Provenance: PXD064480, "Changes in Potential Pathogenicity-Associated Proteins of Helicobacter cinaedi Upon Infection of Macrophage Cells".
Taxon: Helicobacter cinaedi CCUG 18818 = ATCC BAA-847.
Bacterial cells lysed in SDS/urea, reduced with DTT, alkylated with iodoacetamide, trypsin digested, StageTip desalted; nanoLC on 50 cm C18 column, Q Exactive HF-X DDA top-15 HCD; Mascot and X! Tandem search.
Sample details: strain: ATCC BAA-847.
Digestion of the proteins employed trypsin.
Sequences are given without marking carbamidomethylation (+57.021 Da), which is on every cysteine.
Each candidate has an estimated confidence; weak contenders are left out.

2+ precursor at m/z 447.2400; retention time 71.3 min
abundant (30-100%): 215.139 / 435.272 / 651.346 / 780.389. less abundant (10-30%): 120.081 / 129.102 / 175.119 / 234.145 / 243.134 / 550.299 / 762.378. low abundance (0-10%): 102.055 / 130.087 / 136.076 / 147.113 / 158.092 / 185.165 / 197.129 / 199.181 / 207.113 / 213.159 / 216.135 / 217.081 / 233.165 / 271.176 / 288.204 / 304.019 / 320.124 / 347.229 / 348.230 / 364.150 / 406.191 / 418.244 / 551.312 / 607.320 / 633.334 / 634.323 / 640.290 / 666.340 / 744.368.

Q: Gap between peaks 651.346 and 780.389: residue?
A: That is a gap of 129.043, so it matches glutamate (E) (residue mass 129.043).

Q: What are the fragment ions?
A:
175.12 y1 +R
288.20 y2 +L
435.27 y3 +F
550.30 y4 +D
651.35 y5 +T
780.39 y6 +E
243.13 b2 +IE
158.09 y1-NH3
271.18 y2-NH3
418.24 y3-NH3
633.33 y5-H2O
634.32 y5-NH3
762.38 y6-H2O
215.14 a2
217.08 int(TD)
364.15 int(TDF)
102.06 imm. E
120.08 imm. F

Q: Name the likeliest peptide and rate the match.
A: IETDFLR - 99%

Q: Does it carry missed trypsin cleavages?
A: No site was missed.

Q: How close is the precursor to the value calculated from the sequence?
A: The calculated value is m/z 447.2400, and the resulting error is 0.0 ppm.

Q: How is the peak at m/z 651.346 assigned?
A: m/z 651.346 is identified as y5, representing the last 5 residues (TDFLR), charge 1+.

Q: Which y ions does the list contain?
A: y1, y2, y3, y4, y5 and y6.